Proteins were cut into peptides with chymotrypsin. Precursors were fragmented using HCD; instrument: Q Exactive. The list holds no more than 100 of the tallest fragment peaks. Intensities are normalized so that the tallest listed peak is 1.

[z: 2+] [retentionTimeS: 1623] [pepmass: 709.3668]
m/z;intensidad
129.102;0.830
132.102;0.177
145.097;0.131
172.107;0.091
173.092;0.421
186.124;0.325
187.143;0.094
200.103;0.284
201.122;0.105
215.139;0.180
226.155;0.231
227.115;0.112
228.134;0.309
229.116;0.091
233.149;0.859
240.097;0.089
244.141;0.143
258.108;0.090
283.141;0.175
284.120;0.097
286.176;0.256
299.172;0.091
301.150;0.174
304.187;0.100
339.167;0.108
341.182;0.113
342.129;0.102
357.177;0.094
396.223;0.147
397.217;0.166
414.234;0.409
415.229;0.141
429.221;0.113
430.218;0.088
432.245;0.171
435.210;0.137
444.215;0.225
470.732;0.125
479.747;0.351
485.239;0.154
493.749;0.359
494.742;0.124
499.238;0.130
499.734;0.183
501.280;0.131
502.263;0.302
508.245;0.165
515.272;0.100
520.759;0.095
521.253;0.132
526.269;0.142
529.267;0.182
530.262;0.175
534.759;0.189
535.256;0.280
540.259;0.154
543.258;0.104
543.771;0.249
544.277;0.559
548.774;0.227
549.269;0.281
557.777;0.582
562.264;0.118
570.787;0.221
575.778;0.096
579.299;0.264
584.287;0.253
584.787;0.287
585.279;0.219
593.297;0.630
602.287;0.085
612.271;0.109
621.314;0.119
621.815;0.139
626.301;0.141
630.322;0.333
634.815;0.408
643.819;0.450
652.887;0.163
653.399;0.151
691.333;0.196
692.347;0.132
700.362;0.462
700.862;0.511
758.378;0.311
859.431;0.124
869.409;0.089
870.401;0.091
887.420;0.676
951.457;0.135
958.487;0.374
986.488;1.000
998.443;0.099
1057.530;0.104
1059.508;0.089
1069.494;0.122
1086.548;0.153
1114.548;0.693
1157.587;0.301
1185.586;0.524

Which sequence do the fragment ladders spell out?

The precursor, m/z 709.3668 with charge state 2+, has neutral mass 1416.719 Da.

y series, read from the C-terminus, starting from water plus a proton (19.018):
y1 132.102: +113.084 = L/I
y2 233.149: +101.047 = T
y3 304.187: +71.038 = A
y4 432.245: +128.058 = Q
Subtract the last y ion from the whole peptide (MH+): 985.48 = an unresolved gap

In the b series, reading runs from the N-terminus and begins at a proton (1.007):
b2 244.141: +243.134 = a mass that would fit D + K, or R + S
b4 501.280: +257.139 = a mass that would fit E + K, or R + T
b5 630.322: +129.042 = E
b6 758.378: +128.056 = Q
b7 887.420: +129.042 = E
b8 986.488: +99.068 = V
b9 1114.548: +128.060 = Q
b10 1185.586: +71.038 = A
From the end of the b ladder to the whole peptide (MH+, less water): 214.13 = a mass that would fit L/I + T

The steps fix <gap 243.134><gap 257.139>EQEVQATL, where a mass stands for residues that they leave open. Any L could be I.

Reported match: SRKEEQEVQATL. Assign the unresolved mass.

243.134: SR, 243.133 by calculation
257.139: KE, 257.138 by calculation
Peptide mass: 1416.721 Da (calculated).

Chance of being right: 0.99
Peak assignments: y1 (132.102) | int AT-28 (145.097) | int QA-28 (172.107) | int AT (173.092) | int QA (200.103) | int EV-28 (201.122) | y2-18 (215.139) | b2-17 (227.115) | int VQ (228.134) | int EV (229.116) | y2 (233.149) | int EQ-18 (240.097) | b2 (244.141) | int EQ (258.108) | int QAT-18 (283.141) | y3-18 (286.176) | int VQA (299.172) | int QAT (301.150) | y3 (304.187) | int QEV-18 (339.167) | int QEV (357.177) | y4-18 (414.234) | y4 (432.245) | b7-18^2 (435.210) | b7^2 (444.215) | b8-17^2 (485.239) | b8^2 (493.749) | b4 (501.280) | b9-18^2 (548.774) | b9-17^2 (549.269) | b9^2 (557.777) | b10-18^2 (584.287) | b10-17^2 (584.787) | b10^2 (593.297) | b5 (630.322) | b11-18^2 (634.815) | b11^2 (643.819) | parent-18^2 (700.362) | parent-18^2 M+1 (700.862) | b6 (758.378) | a7 (859.431) | b7-18 (869.409) | b7-17 (870.401) | b7 (887.420) | b8 (986.488) | a9 (1086.548) | b9 (1114.548) | a10 (1157.587) | b10 (1185.586)